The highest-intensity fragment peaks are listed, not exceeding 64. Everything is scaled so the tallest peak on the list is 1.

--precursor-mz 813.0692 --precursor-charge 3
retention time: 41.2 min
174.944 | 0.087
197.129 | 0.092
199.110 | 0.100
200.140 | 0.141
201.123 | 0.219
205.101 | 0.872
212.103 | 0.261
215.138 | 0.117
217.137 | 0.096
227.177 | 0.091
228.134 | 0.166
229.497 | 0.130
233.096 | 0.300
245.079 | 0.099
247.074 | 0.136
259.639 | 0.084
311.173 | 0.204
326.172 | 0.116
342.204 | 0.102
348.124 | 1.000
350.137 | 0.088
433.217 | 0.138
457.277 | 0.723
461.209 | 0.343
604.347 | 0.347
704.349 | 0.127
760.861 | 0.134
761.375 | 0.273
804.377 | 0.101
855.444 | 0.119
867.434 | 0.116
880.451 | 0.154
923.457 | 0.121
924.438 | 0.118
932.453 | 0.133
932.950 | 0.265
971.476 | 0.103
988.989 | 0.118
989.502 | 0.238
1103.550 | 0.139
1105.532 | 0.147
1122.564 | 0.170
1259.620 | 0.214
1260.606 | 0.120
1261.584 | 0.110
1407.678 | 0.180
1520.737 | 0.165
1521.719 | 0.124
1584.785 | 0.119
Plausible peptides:
* TMDLIETLNFHQNFEFPNVK, probability 0.99
PTMs: none
Monoisotopic mass: 2436.1784 Da
Intensity explained: 69%
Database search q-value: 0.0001
Measured neutral mass: 2436.186 Da
Interpreted peaks:
y4 457.277
y5 604.347
y7 880.451
y9 1122.564
y10 1259.620
y12 1520.737
y12^2+ 760.861
y15^2+ 932.453
y16^2+ 988.989
b2 233.096
b3 348.124
b4 461.209
b7 804.377
y9-NH3 1105.532
y15-H2O^2+ 923.457
a2 205.101
internal TL-H2O 197.129
internal LN-CO 200.140
internal PN 212.103
internal TL 215.138
internal LI 227.177
internal LN 228.134
internal MD 247.074
internal PNV 311.173
internal DLI 342.204
y15^2+ isotope 932.950

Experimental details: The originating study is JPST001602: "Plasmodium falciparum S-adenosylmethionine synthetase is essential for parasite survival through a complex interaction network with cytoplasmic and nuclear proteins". Sample details: organism: Plasmodium falciparum; strain: NF54; extract: streptavidin pull-down of biotinylated proteins; method: nanoLC-MS/MS Orbitrap Exploris 480 DDA positive mode. Digestion of the proteins employed trypsin. Fragmentation method: HCD.